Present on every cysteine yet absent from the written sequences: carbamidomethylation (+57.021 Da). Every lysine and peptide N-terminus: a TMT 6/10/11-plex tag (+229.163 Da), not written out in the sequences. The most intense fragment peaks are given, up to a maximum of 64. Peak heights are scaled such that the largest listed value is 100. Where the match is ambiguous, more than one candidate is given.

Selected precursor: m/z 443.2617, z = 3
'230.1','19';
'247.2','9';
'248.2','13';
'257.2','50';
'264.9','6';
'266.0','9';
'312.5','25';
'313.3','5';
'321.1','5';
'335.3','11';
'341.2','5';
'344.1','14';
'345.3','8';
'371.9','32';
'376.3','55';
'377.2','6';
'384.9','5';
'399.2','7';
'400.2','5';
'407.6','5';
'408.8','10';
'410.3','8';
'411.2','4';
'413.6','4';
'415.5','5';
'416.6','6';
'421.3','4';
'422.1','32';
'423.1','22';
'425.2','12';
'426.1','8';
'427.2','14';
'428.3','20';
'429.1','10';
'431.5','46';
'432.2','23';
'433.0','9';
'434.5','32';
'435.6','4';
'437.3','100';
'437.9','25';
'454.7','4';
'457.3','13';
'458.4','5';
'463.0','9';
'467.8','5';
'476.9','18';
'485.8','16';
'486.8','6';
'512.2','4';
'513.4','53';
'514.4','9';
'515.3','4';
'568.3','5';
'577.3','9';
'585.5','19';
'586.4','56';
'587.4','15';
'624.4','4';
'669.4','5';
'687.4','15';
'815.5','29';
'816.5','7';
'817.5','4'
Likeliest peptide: NLETQHK
Posterior probability: 99%
Chemical formula: C52[13C]8H100N14[15N]2O17; Calculated mass: 1326.7661 Da; Mass error: -2.2 ppm; Intensity explained: 50%; Bond coverage: 5 of 6; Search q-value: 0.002; Organism: Homo sapiens; Order not fixed by the main ion series: N1-L2
Labelled peaks: 257.2 (y2^2), 335.3 (b4-18^2), 344.1 (b1 or b4^2), 371.9 (y4^2), 376.3 (y1), 377.2 (y1 13C), 437.3 (p-18^3), 457.3 (b2), 458.4 (b2 13C), 476.9 (b6^2), 513.4 (y2), 514.4 (y2 13C), 568.3 (b3-18), 586.4 (b3), 587.4 (b3 13C), 624.4 (y3-17), 669.4 (b4-18), 687.4 (b4), 815.5 (b5), 816.5 (b5 13C)

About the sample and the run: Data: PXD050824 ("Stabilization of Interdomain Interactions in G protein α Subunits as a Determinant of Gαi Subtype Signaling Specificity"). Organism(s): Homo sapiens. Proximity-labeling proteomics compared the interaction partners of the closely related G protein subunits Gαi1 and Gαi2 to explain why Gαi1 engages targets such as PDZ-RhoGEF more strongly. Labeled proteins were digested on bead, multiplexed with TMT 11-plex and fractionated, so each run mixes all conditions. Enzymatic digestion was performed using trypsin. Data were collected with CID fragmentation on Orbitrap Fusion. Expect fragment mass errors of up to 0.5 m/z.